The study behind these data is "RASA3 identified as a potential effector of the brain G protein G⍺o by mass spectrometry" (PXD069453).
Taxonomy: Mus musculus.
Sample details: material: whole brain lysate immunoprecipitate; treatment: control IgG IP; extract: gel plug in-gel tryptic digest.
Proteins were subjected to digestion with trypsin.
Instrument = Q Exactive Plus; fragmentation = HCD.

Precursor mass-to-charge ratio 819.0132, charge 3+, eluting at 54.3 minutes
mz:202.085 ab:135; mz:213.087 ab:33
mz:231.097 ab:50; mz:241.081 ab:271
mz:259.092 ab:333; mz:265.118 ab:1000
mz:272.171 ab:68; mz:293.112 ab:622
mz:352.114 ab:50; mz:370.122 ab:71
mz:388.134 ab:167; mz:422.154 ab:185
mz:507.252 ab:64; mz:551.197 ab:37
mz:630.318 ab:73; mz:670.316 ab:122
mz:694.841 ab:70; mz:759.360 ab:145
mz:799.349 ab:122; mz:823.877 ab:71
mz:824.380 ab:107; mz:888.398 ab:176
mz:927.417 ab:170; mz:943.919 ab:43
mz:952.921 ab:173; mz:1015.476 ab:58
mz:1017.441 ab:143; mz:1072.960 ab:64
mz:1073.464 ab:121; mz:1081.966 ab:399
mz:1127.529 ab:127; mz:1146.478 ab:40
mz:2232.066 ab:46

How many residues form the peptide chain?
It has 20 residues.

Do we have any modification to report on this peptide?
Yes, it carries carbamidomethylation on C17.

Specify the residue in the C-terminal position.
R, that is, arginine.

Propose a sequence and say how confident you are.
YEEEEEEEEGGISTQQC[Carbamidomethyl]RPR
Confidence: very strong

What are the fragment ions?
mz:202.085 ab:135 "?"; mz:213.087 ab:33 "?"
mz:231.097 ab:50 "EE-CO internal"; mz:241.081 ab:271 "EE-H2O internal"
mz:259.092 ab:333 "EE internal"; mz:265.118 ab:1000 "a2"
mz:272.171 ab:68 "y2"; mz:293.112 ab:622 "b2"
mz:352.114 ab:50 "?"; mz:370.122 ab:71 "EEE-H2O internal"
mz:388.134 ab:167 "EEE internal"; mz:422.154 ab:185 "b3"
mz:507.252 ab:64 "?"; mz:551.197 ab:37 "b4"
mz:630.318 ab:73 "y11++"; mz:670.316 ab:122 "?"
mz:694.841 ab:70 "y12++"; mz:759.360 ab:145 "y13++"
mz:799.349 ab:122 "?"; mz:823.877 ab:71 "y14++"
mz:824.380 ab:107 "y14++ M+1"; mz:888.398 ab:176 "y15++"
mz:927.417 ab:170 "?"; mz:943.919 ab:43 "y16-H2O++"
mz:952.921 ab:173 "y16++"; mz:1015.476 ab:58 "y8-NH3"
mz:1017.441 ab:143 "y17++"; mz:1072.960 ab:64 "y18-H2O++"
mz:1073.464 ab:121 "y18-NH3++"; mz:1081.966 ab:399 "y18++"
mz:1127.529 ab:127 "?"; mz:1146.478 ab:40 "y19++"
mz:2232.066 ab:46 "?"

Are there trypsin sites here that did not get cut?
None were missed.

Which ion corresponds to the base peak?
Ion: a2. m/z: 265.118. Corresponds to the first 2 residues (YE), charge 1+, minus CO.

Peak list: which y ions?
y2, y11, y12, y13, y14, y15, y16, y17, y18 and y19.